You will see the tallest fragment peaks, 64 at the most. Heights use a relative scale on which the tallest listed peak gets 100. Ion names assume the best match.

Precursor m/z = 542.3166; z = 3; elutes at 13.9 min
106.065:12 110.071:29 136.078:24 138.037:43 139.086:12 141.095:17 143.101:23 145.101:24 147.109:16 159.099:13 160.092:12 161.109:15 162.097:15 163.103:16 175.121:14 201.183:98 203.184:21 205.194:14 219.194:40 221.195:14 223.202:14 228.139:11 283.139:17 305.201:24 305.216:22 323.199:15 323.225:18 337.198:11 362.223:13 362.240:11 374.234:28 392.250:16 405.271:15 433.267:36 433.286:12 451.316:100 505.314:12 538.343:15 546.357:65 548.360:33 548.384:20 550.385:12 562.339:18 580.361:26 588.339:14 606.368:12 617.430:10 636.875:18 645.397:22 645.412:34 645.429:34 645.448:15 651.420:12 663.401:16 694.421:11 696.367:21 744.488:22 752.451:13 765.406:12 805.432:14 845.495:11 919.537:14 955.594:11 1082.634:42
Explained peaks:
323.199	y3-H2O++
392.250	b1
451.316	y1
505.314	b2
548.360	y2
588.339	b3-H2O
606.368	b3
645.397	b4-H2O
663.401	b4
845.495	b6-H2O
Shortlist:
  (+304.21)-SITGVTVDPK(+304.21) [near certain, 99%]
Modified residues: an iTRAQ 8-plex tag on the N-terminus and an iTRAQ 8-plex tag on K10; Chemical formula: C58[13C]14H125N17[15N]2O22; Explained intensity: 18%; Cleavages seen: 6 of 9; Protein's organism: Arachis hypogaea

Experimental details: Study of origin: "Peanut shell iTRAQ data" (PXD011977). The origin of the sample is Arachis hypogaea. The sample: run type: fraction series; material: shell; extract: high-pH reversed-phase peptide fraction; itraq channels: mixed treatment conditions. Protein cleavage by trypsin. Instrument | TripleTOF 5600.